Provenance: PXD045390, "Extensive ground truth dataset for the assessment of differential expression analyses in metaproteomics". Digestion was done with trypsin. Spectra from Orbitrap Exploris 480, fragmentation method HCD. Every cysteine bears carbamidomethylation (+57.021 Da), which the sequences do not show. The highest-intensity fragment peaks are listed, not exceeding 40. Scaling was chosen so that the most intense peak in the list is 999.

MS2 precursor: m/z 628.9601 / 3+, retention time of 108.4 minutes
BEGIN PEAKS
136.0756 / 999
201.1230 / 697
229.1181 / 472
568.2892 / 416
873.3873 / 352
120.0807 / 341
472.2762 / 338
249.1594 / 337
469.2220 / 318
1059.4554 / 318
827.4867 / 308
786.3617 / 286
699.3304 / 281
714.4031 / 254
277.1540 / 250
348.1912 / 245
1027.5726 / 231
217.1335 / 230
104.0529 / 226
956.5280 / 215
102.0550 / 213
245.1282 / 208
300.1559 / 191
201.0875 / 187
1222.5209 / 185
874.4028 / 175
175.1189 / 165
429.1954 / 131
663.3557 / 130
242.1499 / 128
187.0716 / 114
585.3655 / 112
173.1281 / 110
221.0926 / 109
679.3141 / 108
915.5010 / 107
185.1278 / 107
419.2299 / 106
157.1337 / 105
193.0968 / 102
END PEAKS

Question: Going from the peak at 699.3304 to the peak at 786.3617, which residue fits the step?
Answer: The gap comes to 87.0313. The residue that fits is serine (S), residue mass 87.0320.

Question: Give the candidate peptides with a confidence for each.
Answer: {"LYAAPFYGESSMVMYR": 0.99}

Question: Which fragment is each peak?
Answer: 102.06 (imm(E)); 104.05 (imm(M)); 120.08 (imm(F)); 136.08 (imm(Y)); 175.12 (y1); 187.07 (int(GE)); 193.10 (int(YG-CO)); 217.13 (int(PF-CO)); 221.09 (int(YG)); 245.13 (int(PF)); 249.16 (a2); 277.15 (b2); 348.19 (b3); 419.23 (b4); 469.22 (y3); 568.29 (y4); 663.36 (b6); 699.33 (y5); 786.36 (y6); 873.39 (y7); 1059.46 (y9); 1222.52 (y10)
Looks chimeric with: DLAELELPEVK, 2+, precursor 628.34. Ions: 229.12 (b2); 300.16 (b3); 429.20 (b4); 472.28 (y4); 714.40 (y6); 827.49 (y7); 956.53 (y8)